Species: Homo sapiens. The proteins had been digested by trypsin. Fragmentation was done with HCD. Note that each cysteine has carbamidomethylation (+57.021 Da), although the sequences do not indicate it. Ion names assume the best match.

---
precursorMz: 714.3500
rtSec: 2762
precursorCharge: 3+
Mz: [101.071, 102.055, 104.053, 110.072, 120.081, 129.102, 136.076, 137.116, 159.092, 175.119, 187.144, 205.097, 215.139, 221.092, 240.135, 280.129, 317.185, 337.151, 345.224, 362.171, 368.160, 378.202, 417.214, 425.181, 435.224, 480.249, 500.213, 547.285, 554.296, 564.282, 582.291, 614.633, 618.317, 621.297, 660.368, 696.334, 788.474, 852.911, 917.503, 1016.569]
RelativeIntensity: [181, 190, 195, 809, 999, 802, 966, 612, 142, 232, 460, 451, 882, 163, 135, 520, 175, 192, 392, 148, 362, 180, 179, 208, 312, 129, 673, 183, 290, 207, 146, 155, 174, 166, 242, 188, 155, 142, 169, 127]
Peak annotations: y1 +R at 175.119 | y3 +GI at 345.224 | y5 +SD at 547.285 | y6 +L at 660.368 | y7 +K at 788.474 | y8 +E at 917.503 | y9 +V at 1016.569 | y15 2+ at 852.911 | y16 3+ +H at 614.633 | Imm-Q at 101.071 | Imm-E at 102.055 | Imm-M at 104.053 | Imm-H at 110.072 | Imm-W at 159.092
Interpretation: WLHNEDQMAVEKLSDGIR
Posterior probability: 0.90
Alternatives: none
PTMs: none; Formula: C92H145N27O30S; Share of listed intensity explained: 25%; Backbone bonds with an ion: 9 of 17; Protein: Transaldolase (TALDO1, P37837); Order taken from the database: W1-L2, N4-A9, S14-D15, G16-I17